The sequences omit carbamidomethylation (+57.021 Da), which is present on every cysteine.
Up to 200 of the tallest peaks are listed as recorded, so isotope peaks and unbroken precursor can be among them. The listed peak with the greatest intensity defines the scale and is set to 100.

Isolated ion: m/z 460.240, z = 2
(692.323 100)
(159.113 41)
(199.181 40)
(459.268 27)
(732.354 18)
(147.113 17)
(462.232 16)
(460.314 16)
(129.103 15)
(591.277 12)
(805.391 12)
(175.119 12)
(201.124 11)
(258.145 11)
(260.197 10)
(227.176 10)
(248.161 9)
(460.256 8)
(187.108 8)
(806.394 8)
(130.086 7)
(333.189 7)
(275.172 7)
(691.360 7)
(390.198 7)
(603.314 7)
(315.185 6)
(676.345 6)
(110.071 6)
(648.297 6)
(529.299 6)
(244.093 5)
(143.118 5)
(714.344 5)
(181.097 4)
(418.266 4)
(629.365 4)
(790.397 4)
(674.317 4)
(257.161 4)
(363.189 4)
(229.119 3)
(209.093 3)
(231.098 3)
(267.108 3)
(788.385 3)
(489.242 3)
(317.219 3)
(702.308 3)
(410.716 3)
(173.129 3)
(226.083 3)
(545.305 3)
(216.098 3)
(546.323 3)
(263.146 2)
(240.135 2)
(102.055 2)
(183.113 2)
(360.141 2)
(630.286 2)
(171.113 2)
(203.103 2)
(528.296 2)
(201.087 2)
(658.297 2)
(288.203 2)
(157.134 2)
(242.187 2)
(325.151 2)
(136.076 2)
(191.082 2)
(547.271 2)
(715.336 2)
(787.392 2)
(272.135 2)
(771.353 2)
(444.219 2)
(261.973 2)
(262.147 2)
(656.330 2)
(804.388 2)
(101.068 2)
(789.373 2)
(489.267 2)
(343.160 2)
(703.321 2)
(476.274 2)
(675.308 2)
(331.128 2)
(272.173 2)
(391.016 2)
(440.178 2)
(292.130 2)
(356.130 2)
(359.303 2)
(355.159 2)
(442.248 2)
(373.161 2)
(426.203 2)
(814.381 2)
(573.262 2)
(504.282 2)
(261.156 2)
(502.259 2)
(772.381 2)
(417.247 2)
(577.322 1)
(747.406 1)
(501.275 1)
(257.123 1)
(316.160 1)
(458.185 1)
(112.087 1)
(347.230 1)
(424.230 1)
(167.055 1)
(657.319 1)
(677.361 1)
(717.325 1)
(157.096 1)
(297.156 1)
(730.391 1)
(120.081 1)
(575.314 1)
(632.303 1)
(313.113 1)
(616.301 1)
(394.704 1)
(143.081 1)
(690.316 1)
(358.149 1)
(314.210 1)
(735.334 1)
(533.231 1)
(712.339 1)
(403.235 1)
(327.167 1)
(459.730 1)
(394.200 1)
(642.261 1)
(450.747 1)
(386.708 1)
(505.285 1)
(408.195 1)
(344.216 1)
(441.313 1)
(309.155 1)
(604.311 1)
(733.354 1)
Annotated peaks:
y1+ +K: 147.113
y2+ +T: 248.161
y3+ +D: 363.189
y4+ +L: 476.274
y5+ +T: 577.322
y6+ +N: 691.360
b2+ +LD: 229.119
b3+ +N: 343.160
y1-H2O+: 129.103
y1-NH3+: 130.086
y7-H2O+: 788.385
y7-NH3+: 789.373
b3-H2O+: 325.151
b4-H2O+: 426.203
a2+: 201.124
Potential peptides:
1. LDNTLDTK [good]
Mods: none; Chemical formula: C38H66N10O16; Theoretical neutral mass: 918.4658 Da; Intensity explained: 12%; Measured neutral mass: 918.465 Da; Order taken from the database: L1-D2

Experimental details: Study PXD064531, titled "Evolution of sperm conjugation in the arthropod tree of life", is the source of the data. The sample: organism: Cuerna striata; material: spermatostyles (pooled from several males); extract: SDS-PAGE gel slice, in-gel tryptic digest; fraction: gel slice 3. The proteins underwent trypsin digestion. Data acquired on Orbitrap Fusion Lumos.